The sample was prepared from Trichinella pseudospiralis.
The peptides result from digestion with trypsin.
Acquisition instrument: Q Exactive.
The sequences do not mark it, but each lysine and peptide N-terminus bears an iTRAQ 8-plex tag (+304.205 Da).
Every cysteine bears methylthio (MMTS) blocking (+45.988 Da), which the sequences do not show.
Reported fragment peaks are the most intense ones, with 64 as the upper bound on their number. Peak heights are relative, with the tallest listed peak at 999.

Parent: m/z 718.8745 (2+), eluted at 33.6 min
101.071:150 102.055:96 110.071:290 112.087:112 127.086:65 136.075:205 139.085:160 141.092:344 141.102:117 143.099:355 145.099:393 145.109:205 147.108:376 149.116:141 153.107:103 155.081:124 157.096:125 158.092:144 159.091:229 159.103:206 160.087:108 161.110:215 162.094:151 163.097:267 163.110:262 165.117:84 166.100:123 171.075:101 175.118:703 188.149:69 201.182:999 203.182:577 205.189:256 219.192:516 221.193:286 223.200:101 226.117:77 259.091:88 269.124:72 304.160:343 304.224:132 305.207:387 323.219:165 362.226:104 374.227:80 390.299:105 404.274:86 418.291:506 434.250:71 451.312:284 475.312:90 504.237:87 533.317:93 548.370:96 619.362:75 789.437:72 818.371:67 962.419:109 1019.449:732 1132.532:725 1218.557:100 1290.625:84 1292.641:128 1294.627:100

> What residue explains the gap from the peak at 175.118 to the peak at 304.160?
A residue mass of 129.043, that of glutamate (E), matches the observed gap of 129.042.

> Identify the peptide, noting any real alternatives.
1) IGGSWQAEER (0.99)

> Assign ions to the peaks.
175.12: y1+ | 304.16: y2+ | 504.24: y4+ | 818.37: y6+ | 962.42: y8+ | 1019.45: y9+ | 418.29: b1+ | 475.31: b2+ | 619.36: b4+ | 158.09: y1-NH3+ | 390.30: a1+ | 101.07: Q immonium | 102.06: E immonium | 112.09: R-NH3 immonium | 159.09: W immonium | 305.21: intact tag

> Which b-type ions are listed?
b1, b2 and b4.